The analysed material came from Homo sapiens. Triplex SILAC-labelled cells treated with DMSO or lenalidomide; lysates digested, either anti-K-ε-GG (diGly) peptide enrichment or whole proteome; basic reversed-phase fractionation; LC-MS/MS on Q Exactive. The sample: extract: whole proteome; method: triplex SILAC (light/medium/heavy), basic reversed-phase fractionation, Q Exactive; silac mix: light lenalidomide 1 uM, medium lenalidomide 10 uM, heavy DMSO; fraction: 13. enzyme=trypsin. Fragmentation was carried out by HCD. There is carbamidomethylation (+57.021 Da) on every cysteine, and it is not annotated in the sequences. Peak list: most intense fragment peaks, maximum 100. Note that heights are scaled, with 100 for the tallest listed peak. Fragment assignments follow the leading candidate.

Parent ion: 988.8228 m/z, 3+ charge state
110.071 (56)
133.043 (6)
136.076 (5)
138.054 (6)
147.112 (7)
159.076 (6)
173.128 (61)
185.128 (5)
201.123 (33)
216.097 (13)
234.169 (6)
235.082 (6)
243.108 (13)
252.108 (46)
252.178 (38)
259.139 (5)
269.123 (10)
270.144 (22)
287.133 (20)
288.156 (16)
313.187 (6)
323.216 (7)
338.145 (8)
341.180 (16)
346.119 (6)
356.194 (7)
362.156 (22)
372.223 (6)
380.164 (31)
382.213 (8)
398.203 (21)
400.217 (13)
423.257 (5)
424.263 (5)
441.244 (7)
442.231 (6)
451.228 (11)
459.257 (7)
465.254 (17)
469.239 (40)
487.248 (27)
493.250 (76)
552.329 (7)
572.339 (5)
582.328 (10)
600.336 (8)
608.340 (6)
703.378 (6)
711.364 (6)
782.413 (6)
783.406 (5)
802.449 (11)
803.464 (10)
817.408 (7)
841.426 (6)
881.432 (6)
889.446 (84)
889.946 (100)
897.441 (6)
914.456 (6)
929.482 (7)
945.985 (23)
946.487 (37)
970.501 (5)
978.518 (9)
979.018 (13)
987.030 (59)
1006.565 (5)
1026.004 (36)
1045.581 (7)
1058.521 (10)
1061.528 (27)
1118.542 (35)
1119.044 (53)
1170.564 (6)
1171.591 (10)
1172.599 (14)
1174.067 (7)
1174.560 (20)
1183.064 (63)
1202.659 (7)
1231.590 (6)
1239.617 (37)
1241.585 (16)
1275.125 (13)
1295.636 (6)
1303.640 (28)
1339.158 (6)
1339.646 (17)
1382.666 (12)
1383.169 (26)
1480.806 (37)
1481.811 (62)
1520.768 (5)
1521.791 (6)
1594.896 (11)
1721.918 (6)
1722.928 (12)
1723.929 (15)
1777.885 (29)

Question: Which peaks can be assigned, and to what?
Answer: y1 (147.112), y3 (423.257), y5 (608.340), y8 (1006.565), y16 (1777.885), y16 2+ (889.446), y17 2+ (945.985), y18 2+ (1026.004), y19 2+ (1061.528), y20 2+ (1118.542), y21 2+ (1183.064), y22 2+ (1239.617), y23 2+ (1275.125), y24 2+ (1303.640), y25 2+ (1339.158), y26 2+ (1382.666), b2 (201.123), b3 (288.156), b6 (487.248), b7 (600.336), b10 (914.456), y21-H2O 2+ (1174.067), y21-NH3 2+ (1174.560), b3-H2O (270.144), b4-H2O (341.180), b5-H2O (398.203), b6-H2O (469.239), b7-H2O (582.328), b8-H2O (711.364), b10-NH3 (897.441), a2 (173.128), a6 (459.257), a7 (572.339), SAG internal (216.097), SAGA internal (287.133), AGAI internal (313.187), NAC internal (346.119), imm C(cam) (133.043), imm Y (136.076), y16 2+ 13C (889.946), y17 2+ 13C (946.487), y20 2+ 13C (1119.044), y26 2+ 13C (1383.169)

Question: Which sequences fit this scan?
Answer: SLSAGAIENACLPCSGGALEELRGQYIK
Certainty: high, 99%

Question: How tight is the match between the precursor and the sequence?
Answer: -0.5 ppm, based on a calculated m/z of 988.8233.

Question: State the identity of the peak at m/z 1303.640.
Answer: What appears at m/z 1303.640 is y24 2+, namely the last 24 residues (GAIENACLPCSGGALEELRGQYIK), charge 2+.

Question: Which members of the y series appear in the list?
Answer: y1, y3, y5, y8, y16, y17, y18, y19, y20, y21, y22, y23, y24, y25 and y26.

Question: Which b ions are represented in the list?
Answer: b2, b3, b6, b7 and b10.